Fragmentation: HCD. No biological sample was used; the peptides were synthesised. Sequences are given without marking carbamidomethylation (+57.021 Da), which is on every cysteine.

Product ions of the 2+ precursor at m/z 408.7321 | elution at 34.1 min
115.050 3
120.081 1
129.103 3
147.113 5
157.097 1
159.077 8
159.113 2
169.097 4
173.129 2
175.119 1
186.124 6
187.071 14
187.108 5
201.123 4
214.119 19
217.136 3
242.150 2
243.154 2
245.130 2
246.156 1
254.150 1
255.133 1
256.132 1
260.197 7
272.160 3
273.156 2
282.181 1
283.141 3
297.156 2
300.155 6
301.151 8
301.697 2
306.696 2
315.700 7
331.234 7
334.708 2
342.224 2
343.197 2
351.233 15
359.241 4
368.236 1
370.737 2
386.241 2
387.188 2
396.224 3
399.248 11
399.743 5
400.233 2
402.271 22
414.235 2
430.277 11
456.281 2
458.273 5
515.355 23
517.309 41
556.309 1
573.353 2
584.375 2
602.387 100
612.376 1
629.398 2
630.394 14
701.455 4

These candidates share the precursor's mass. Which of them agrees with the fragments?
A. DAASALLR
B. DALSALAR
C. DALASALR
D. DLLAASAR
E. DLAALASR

B, DALSALAR.

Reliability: 99%
Labelled peaks: 159.077 a2, 175.119 y1, 187.071 b2, 246.156 y2, 272.160 a3, 300.155 b3, 306.696 y6-H2O++, 315.700 y6++, 343.197 internal ALSA, 359.241 y3, 387.188 b4, 430.277 y4, 517.309 y5, 630.394 y6